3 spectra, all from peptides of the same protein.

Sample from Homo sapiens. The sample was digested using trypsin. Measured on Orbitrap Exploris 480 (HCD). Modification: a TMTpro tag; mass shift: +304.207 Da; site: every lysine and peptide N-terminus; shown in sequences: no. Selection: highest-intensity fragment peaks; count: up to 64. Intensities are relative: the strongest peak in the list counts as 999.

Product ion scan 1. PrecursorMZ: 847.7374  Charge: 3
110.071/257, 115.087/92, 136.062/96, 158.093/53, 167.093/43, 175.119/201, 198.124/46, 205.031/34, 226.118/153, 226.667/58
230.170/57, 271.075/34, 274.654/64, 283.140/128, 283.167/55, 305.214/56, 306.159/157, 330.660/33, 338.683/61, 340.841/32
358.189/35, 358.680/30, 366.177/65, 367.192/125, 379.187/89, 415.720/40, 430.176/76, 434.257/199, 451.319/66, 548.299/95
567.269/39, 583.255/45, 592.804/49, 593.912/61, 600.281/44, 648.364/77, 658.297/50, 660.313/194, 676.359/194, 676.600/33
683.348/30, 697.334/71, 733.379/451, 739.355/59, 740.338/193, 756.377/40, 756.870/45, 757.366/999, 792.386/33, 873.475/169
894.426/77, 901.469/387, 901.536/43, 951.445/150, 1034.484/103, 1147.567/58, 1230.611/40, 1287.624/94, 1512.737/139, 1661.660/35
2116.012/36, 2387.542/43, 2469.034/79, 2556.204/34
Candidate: ENQGPAPQGM[+15.9949]IM[+15.9949]GHPPQEMR (confident)
What each peak is:
110.071/257 = imm. H, 115.087/92 = ?, 136.062/96 = ?, 158.093/53 = y1-NH3, 167.093/43 = ?, 175.119/201 = y1, 198.124/46 = int PQ-CO, 205.031/34 = ?, 226.118/153 = int PQ, 226.667/58 = ?
230.170/57 = ?, 271.075/34 = ?, 274.654/64 = ?, 283.140/128 = int QGP, 283.167/55 = ?, 305.214/56 = intact tag, 306.159/157 = y2, 330.660/33 = y5^2+, 338.683/61 = ?, 340.841/32 = ?
358.189/35 = ?, 358.680/30 = ?, 366.177/65 = ?, 367.192/125 = ?, 379.187/89 = y6^2+, 415.720/40 = ?, 430.176/76 = int PQGM[+15.9949], 434.257/199 = b1, 451.319/66 = ?, 548.299/95 = b2
567.269/39 = ?, 583.255/45 = int PPQEM, 592.804/49 = ?, 593.912/61 = ?, 600.281/44 = ?, 648.364/77 = a3, 658.297/50 = ?, 660.313/194 = y5, 676.359/194 = b3, 676.600/33 = ?
683.348/30 = ?, 697.334/71 = ?, 733.379/451 = b4, 739.355/59 = y6-H2O, 740.338/193 = y6-NH3, 756.377/40 = ?, 756.870/45 = ?, 757.366/999 = y6, 792.386/33 = ?, 873.475/169 = a6
894.426/77 = y7, 901.469/387 = b6, 901.536/43 = ?, 951.445/150 = y8, 1034.484/103 = y9-CH4SO, 1147.567/58 = y10-CH4SO, 1230.611/40 = ?, 1287.624/94 = ?, 1512.737/139 = ?, 1661.660/35 = ?
2116.012/36 = ?, 2387.542/43 = ?, 2469.034/79 = ?, 2556.204/34 = ?

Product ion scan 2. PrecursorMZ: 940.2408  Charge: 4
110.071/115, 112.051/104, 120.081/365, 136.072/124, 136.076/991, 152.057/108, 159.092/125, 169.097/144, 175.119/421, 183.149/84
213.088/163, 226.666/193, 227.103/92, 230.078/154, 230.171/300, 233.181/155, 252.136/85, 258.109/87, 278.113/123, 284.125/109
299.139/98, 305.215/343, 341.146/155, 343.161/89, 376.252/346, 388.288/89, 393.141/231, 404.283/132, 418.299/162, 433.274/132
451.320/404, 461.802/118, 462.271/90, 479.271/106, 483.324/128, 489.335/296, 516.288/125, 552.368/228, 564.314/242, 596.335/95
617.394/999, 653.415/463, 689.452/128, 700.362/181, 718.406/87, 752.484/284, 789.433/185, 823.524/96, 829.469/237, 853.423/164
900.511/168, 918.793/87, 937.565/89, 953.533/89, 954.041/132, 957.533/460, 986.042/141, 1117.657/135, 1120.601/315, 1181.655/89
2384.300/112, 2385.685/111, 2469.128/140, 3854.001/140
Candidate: AIQPDAGYYNDLVPPIGM[+15.9949]LNNPM[+15.9949]NAVTTK (confident)
What each peak is:
110.071/115 = ?, 112.051/104 = ?, 120.081/365 = ?, 136.072/124 = ?, 136.076/991 = imm. Y, 152.057/108 = ?, 159.092/125 = ?, 169.097/144 = ?, 175.119/421 = ?, 183.149/84 = ?
213.088/163 = int PD, 226.666/193 = ?, 227.103/92 = ?, 230.078/154 = int ND, 230.171/300 = ?, 233.181/155 = ?, 252.136/85 = ?, 258.109/87 = ?, 278.113/123 = int YN, 284.125/109 = int PDA
299.139/98 = ?, 305.215/343 = intact tag, 341.146/155 = int QPD, 343.161/89 = int NDL, 376.252/346 = b1, 388.288/89 = ?, 393.141/231 = int YND, 404.283/132 = ?, 418.299/162 = ?, 433.274/132 = ?
451.320/404 = y1, 461.802/118 = ?, 462.271/90 = ?, 479.271/106 = ?, 483.324/128 = ?, 489.335/296 = b2, 516.288/125 = ?, 552.368/228 = y2, 564.314/242 = ?, 596.335/95 = ?
617.394/999 = b3, 653.415/463 = y3, 689.452/128 = ?, 700.362/181 = ?, 718.406/87 = ?, 752.484/284 = y4, 789.433/185 = ?, 823.524/96 = y5, 829.469/237 = b5, 853.423/164 = ?
900.511/168 = b6, 918.793/87 = ?, 937.565/89 = y6, 953.533/89 = ?, 954.041/132 = ?, 957.533/460 = b7, 986.042/141 = ?, 1117.657/135 = y8-CH4SO, 1120.601/315 = b8, 1181.655/89 = y8
2384.300/112 = ?, 2385.685/111 = ?, 2469.128/140 = ?, 3854.001/140 = ?

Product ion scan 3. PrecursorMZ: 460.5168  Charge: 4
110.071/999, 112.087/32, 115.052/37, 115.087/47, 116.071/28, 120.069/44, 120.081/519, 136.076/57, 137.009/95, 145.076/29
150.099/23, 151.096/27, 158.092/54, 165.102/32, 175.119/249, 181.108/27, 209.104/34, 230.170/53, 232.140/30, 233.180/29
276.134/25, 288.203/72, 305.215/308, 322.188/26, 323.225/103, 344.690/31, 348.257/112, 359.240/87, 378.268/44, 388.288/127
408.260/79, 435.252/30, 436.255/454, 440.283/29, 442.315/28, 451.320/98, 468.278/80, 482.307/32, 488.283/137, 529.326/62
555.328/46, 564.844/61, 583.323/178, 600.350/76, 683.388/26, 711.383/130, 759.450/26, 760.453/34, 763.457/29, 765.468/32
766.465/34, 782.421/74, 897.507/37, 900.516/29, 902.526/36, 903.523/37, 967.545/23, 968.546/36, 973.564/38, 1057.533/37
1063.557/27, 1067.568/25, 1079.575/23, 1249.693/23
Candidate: MFQAHKEAIR (confident)
What each peak is:
110.071/999 = imm. H, 112.087/32 = imm. R-NH3, 115.052/37 = ?, 115.087/47 = ?, 116.071/28 = ?, 120.069/44 = ?, 120.081/519 = imm. F, 136.076/57 = ?, 137.009/95 = ?, 145.076/29 = ?
150.099/23 = ?, 151.096/27 = ?, 158.092/54 = y1-NH3, 165.102/32 = ?, 175.119/249 = y1, 181.108/27 = int AH-CO, 209.104/34 = int AH, 230.170/53 = ?, 232.140/30 = ?, 233.180/29 = ?
276.134/25 = int FQ, 288.203/72 = y2, 305.215/308 = intact tag, 322.188/26 = ?, 323.225/103 = ?, 344.690/31 = ?, 348.257/112 = ?, 359.240/87 = y3, 378.268/44 = ?, 388.288/127 = ?
408.260/79 = a1, 435.252/30 = ?, 436.255/454 = b1, 440.283/29 = ?, 442.315/28 = ?, 451.320/98 = ?, 468.278/80 = ?, 482.307/32 = ?, 488.283/137 = y4, 529.326/62 = y6^2+
555.328/46 = a2, 564.844/61 = y7^2+, 583.323/178 = b2, 600.350/76 = ?, 683.388/26 = a3, 711.383/130 = b3, 759.450/26 = ?, 760.453/34 = ?, 763.457/29 = ?, 765.468/32 = ?
766.465/34 = ?, 782.421/74 = b4, 897.507/37 = ?, 900.516/29 = ?, 902.526/36 = ?, 903.523/37 = ?, 967.545/23 = ?, 968.546/36 = ?, 973.564/38 = ?, 1057.533/37 = ?
1063.557/27 = ?, 1067.568/25 = ?, 1079.575/23 = ?, 1249.693/23 = ?

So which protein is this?
pre-mRNA 3' end processing protein WDR33 (WDR33, Q9C0J8).

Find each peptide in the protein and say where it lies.
AIQPDAGYYNDLVPPIGMLNNPMNAVTTK (81-109), MFQAHKEAIR (197-206), ENQGPAPQGMIMGHPPQEMR (792-811).

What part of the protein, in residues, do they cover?
That is 59 of 1336 residues, so 4%.